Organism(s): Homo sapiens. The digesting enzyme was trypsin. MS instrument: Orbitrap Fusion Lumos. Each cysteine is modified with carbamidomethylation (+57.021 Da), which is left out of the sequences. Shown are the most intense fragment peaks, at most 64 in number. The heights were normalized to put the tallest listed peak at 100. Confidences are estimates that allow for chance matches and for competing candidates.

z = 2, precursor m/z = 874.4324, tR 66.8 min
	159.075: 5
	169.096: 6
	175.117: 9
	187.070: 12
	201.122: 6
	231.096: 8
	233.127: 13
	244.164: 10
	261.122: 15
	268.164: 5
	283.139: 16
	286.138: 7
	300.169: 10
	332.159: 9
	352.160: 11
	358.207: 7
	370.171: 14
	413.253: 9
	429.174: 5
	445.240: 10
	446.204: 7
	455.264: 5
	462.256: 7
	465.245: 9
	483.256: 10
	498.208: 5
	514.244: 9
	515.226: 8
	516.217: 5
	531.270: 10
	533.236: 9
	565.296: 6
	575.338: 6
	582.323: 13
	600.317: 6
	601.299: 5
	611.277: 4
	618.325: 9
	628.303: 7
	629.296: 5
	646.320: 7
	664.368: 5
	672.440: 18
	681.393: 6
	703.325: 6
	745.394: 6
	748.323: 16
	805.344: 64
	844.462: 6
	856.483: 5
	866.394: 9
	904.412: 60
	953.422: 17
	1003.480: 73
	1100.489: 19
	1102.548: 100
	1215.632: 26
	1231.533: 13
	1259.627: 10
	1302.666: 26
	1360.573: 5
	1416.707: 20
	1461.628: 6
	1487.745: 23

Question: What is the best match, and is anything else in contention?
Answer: YPANSIVVVGGCPVCR (99%)

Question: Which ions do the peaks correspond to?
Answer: int(PA) at 169.096 | y1 at 175.117 | int(SI) at 201.122 | a2 at 233.127 | b2 at 261.122 | int(PAN) at 283.139 | b3 at 332.159 | int(PANS) at 370.171 | b4-NH3 at 429.174 | b4 at 446.204 | int(PANSI) at 483.256 | y4-NH3 at 514.244 | b5-H2O at 515.226 | y4 at 531.270 | b5 at 533.236 | int(PANSIV) at 582.323 | a6 at 618.325 | b6-H2O at 628.303 | b6-NH3 at 629.296 | b6 at 646.320 | b7 at 745.394 | y6 at 748.323 | y7 at 805.344 | b8 at 844.462 | y8 at 904.412 | y9 at 1003.480 | y10 at 1102.548 | y11 at 1215.632 | y12 at 1302.666 | y13 at 1416.707 | y14 at 1487.745

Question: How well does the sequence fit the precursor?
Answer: Theoretical m/z 874.4345; mass error -2.5 ppm.